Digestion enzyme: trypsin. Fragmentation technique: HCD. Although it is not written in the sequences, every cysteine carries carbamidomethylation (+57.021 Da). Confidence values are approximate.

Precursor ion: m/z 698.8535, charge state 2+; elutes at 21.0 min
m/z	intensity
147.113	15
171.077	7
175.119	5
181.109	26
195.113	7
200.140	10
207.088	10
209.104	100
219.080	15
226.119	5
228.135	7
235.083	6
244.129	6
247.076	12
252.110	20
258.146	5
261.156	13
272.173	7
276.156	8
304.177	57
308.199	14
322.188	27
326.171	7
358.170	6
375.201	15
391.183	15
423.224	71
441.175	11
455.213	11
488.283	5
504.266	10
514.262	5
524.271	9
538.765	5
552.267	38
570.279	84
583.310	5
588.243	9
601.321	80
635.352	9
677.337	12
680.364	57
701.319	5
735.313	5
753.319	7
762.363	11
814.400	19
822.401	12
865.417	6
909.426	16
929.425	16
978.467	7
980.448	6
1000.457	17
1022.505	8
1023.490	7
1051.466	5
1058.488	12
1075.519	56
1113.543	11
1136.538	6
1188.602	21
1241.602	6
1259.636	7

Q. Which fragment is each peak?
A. 147.113 [y1+ +K], 261.156 [y2+ +N], 375.201 [y3+ +N], 488.283 [y4+ +I], 635.352 [y5+ +F], 978.467 [y8+ +NND], 1075.519 [y9+ +P], 1188.602 [y10+ +L], 1259.636 [y11+ +A], 209.104 [b2+ +HA], 322.188 [b3+ +L], 909.426 [b8+], 455.213 [b8++], 1022.505 [b9+ +I], 244.129 [y2-NH3+], 358.170 [y3-NH3+], 1058.488 [y9-NH3+], 304.177 [b3-H2O+], 181.109 [a2+], 441.175 [PNND internal], 588.243 [PNNDF internal]

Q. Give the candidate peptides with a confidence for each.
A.
* HALPNNDFINNK - very high

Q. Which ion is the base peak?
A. The ion observed at m/z 209.104 is b2+. It represents the first 2 residues (HA), charge 1+.

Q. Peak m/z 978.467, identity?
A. m/z 978.467, ion y8+, the last 8 residues (NNDFINNK), charge 1+.